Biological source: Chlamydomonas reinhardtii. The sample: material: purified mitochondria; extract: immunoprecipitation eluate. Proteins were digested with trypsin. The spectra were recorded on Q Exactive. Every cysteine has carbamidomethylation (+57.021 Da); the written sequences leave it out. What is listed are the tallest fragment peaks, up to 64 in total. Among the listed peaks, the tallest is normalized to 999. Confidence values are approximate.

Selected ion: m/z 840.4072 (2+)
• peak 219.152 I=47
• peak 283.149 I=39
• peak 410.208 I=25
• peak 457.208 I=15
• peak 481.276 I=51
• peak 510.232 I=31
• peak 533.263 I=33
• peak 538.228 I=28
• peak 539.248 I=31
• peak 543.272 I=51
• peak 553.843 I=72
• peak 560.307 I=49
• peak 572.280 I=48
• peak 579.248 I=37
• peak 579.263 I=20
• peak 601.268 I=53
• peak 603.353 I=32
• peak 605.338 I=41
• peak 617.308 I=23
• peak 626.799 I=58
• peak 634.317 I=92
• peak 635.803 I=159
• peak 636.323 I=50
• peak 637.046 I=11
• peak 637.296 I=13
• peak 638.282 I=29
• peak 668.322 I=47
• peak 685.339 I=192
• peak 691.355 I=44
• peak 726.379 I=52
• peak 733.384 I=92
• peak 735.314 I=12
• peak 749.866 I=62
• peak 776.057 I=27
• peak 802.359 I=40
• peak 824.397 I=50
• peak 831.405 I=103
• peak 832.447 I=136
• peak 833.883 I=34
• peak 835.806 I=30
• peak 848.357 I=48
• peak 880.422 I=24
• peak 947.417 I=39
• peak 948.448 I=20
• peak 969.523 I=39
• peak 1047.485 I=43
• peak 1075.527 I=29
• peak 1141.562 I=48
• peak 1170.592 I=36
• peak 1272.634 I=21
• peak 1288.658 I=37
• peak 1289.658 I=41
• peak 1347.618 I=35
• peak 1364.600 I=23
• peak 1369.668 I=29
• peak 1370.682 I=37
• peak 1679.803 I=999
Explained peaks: 283.15 a2 | 410.21 b3 | 533.26 y5 | 539.25 b4 | 626.80 y12-H2O²⁺ | 634.32 y6 | 635.80 y12²⁺ | 685.34 y13²⁺ | 733.38 y7 | 749.87 y14-H2O²⁺ | 831.41 prec-H2O²⁺ | 832.45 y8 | 848.36 b7 | 947.42 b8 | 969.52 y9 | 1141.56 y11 | 1347.62 b12 | 1369.67 y13 | 1370.68 y13 isotope | 1679.80 prec
Likeliest peptide: YFVEGDHVVTAEASR
Assignment confidence: high
Runners-up: none
Modified residues: none
Formula: C74H110N20O25
Calculated monoisotopic mass: 1678.7951 Da
Mass error: +2.8 ppm
Share of listed intensity explained: 64%
Residues the ladder does not order: Y1-F2, G5-D6, A11-E12, A13-R15